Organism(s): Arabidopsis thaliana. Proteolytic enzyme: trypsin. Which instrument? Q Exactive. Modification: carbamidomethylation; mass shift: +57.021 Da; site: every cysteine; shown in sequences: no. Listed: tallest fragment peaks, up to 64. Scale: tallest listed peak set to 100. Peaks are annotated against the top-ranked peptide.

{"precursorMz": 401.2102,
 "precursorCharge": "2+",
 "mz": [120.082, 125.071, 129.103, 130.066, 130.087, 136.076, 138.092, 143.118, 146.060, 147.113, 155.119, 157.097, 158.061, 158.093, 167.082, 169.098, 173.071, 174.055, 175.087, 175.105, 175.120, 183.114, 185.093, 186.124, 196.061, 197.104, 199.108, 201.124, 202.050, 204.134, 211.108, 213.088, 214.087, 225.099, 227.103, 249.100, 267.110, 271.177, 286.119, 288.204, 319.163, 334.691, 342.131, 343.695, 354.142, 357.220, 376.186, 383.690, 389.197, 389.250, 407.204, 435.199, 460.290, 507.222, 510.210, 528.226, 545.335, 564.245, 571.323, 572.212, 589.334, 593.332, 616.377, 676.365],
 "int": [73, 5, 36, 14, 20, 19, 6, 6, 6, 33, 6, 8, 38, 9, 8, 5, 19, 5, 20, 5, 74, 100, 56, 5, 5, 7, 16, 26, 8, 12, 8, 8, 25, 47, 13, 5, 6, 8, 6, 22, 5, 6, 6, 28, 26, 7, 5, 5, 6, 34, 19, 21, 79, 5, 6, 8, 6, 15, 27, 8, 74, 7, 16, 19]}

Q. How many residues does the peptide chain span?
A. 7 residues in total.

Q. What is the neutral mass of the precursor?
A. 800.406 Da, the result of (m/z minus 1.00728) times 2.

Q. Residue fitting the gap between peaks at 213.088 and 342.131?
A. The two peaks differ by 129.043; this matches glutamate (E), residue mass 129.043.

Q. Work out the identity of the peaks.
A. 460.290: y4; 175.120: y1; 589.334: y5; 185.093: a2; 389.250: y3; 343.695: y6(2+); 571.323: y5-18; 288.204: y2; 158.093: y1-17; 213.088: b2; 271.177: y2-17; 342.131: b3; 334.691: y6-18(2+)

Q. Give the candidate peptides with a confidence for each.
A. DPEATLR, 99%

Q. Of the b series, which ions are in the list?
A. b2 and b3.